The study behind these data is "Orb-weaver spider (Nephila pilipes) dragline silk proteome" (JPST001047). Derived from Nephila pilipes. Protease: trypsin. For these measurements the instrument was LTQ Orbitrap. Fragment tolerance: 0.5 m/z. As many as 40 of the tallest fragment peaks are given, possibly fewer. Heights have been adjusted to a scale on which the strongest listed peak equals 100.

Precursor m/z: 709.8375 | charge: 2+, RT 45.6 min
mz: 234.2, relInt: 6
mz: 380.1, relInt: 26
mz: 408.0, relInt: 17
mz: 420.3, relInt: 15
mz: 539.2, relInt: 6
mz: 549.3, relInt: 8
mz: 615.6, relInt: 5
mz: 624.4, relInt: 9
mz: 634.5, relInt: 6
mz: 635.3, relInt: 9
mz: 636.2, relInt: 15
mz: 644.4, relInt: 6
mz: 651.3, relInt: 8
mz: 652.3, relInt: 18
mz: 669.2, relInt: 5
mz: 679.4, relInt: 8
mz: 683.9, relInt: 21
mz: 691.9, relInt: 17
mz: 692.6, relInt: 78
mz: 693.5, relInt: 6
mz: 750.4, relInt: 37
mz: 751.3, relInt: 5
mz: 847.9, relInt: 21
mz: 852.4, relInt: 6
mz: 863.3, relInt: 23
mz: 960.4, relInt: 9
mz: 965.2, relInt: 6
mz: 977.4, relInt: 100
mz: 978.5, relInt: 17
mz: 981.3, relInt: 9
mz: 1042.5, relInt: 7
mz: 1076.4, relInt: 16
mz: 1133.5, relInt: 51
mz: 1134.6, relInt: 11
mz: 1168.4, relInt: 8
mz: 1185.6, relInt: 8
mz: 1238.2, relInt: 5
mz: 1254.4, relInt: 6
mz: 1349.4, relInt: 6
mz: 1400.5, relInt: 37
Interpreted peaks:
| m/z | ion |
|---|---|
| 234.2 | y2 |
| 420.3 | y3 |
| 539.2 | b6-17 |
| 549.3 | y4 |
| 624.4 | y11^2 |
| 636.2 | y5 |
| 651.3 | b7-18 |
| 652.3 | b7-17 |
| 669.2 | b7 |
| 750.4 | y6 |
| 751.3 | y6 iso1 |
| 852.4 | b9-18 |
| 863.3 | y7 |
| 960.4 | y8-17 |
| 977.4 | y8 |
| 978.5 | y8 iso1 |
| 981.3 | b10-18 |
| 1076.4 | y9 |
| 1133.5 | y10 |
| 1134.6 | y10 iso1 |
| 1168.4 | b11-17 |
| 1185.6 | b11 |
| 1254.4 | b12-18 |
First choice: NGNGVNLNSEWSK [99%]
Chemical formula: C59H91N19O22
Theoretical neutral mass: 1417.6586 Da
Share of listed intensity explained: 58%
Bonds covered: 10 of 12
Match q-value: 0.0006
Protein's organism: Nephila pilipes
Neutral mass: 1417.660 Da